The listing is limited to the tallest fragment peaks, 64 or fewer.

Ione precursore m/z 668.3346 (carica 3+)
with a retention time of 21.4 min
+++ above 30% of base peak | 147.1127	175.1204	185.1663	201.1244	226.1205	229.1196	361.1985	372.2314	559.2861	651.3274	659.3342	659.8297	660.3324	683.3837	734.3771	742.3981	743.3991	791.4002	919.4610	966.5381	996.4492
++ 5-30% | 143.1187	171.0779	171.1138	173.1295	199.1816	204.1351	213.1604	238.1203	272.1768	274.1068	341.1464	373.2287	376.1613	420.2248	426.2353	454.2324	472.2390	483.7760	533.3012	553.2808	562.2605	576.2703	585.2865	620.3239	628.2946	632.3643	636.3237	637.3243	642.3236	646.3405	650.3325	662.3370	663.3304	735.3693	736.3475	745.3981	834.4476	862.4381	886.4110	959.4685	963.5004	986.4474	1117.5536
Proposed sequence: ETAGLVEGEPTGAGGGSLSASR (probable)
Modifications: none
Monoisotopic mass: 2001.9603 Da
Error: +10.8 ppm
Bonds covered: 10 of 21
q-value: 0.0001
Measured neutral mass: 2001.982 Da
Order taken from the database: E1-L5, V6-E9, P10-T11, S19-S21
Identified fragments: 175.1204 y1, 341.1464 b4-H2O, 420.2248 y4, 454.2324 b5-H2O, 472.2390 b5, 533.3012 y5, 559.2861 y13²⁺, 620.3239 y6, 659.3342 y7-H2O, 660.3324 y7-NH3, 662.3370 precursor-H2O³⁺, 734.3771 y8, 791.4002 y9, 862.4381 y10, 886.4110 b9, 919.4610 y11, 1117.5536 y13

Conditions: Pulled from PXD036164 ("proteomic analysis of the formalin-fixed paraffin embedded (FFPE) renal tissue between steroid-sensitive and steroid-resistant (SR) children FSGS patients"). This one is from Homo sapiens. The sample: material: kidney biopsy, formalin-fixed paraffin-embedded; clinical group: focal segmental glomerulosclerosis (children). The digesting enzyme was trypsin. Which instrument and fragmentation? Q Exactive HF and HCD.